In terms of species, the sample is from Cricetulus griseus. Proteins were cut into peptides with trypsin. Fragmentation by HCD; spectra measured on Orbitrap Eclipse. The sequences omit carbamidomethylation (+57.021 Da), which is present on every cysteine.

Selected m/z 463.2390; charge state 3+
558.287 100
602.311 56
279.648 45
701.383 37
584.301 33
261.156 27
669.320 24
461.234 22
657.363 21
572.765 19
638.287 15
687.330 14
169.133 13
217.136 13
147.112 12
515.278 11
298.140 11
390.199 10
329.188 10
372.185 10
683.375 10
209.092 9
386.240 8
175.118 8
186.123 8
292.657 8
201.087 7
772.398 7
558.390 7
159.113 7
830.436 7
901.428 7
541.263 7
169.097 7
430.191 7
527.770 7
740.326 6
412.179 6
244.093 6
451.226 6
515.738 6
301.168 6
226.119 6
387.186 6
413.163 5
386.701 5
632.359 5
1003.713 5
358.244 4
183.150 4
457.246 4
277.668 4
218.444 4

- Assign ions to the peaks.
  147.112 [y1]; 261.156 [y2]; 390.199 [y3]; 461.234 [y4]; 558.287 [y5]; 279.648 [y5^2]; 687.330 [y6]; 386.240 [b4]; 515.278 [b5]; 602.311 [b6]; 701.383 [b7]; 372.185 [y3-18]; 541.263 [y5-17]; 669.320 [y6-18]; 584.301 [b6-18]; 292.657 [b6-18^2]; 683.375 [b7-18]; 358.244 [a4]; 169.097 [PA internal]; 201.087 [AE internal]; 244.093 [EN internal]; 298.140 [EPA internal]; 387.186 [SAVE internal]; 412.179 [PAEN internal]

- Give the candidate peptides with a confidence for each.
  {"KSAVESVEPAENK": "high"}

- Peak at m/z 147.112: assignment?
  The peak at m/z 147.112 is assigned to y1, which represents the last residue (K), charge 1+.

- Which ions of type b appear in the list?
  b4, b5, b6 and b7.